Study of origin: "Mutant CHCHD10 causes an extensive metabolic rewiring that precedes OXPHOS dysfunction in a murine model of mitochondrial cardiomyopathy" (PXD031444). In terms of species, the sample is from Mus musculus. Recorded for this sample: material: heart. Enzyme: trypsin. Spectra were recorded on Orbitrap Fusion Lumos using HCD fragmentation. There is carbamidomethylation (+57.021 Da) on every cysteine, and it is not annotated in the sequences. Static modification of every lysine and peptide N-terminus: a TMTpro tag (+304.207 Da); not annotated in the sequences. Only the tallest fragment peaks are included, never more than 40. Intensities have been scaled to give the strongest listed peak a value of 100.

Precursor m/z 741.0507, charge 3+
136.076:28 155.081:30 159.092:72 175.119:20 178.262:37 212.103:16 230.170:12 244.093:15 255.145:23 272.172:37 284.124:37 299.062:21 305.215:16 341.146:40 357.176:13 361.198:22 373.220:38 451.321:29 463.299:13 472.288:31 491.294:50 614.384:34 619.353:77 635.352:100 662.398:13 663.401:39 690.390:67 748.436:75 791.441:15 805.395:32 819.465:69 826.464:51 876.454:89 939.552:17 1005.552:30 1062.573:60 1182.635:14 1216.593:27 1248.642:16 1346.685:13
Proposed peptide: WQAEGPGEGWAIYVTPR
Certainty: firm
Lower-ranked matches: none in contention
Elemental formula: C97[13C]7H150N24[15N]2O28
Monoisotopic mass: 2220.1288 Da
Mass error: +0.6 ppm
Share of listed intensity explained: 76%
Bond coverage: 14 of 16
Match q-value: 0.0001
Source protein: Torsin-1A-interacting protein 1 (Tor1aip1, Q921T2)
Species: Mus musculus
Neutral mass: 2220.130 Da
Order not fixed by the main ion series: E4-G5, G7-E8
Fragment ions: y1 (175.12), y2 (272.17), y3 (373.22), y4 (472.29), y5 (635.35), y6 (748.44), y7 (819.47), y8 (1005.55), y9 (1062.57), y11 (1248.64), b1 (491.29), b2 (619.35), b3 (690.39), b5 (876.45), b9 (1216.59), y2-NH3 (255.15), a1 (463.30), a3 (662.40), internal GP (155.08), internal GPG (212.10), internal GEG (244.09), internal EGP (284.12), internal EGPG (341.15), immonium Y (136.08), immonium W (159.09), intact tag (305.22)
Further peaks fit a co-eluting peptide: VTSAYLQDIENAYK (3+), giving y1 (451.32), y2 (614.38), b4 (663.40), b5 (826.46), b6 (939.55), b8 (1182.64)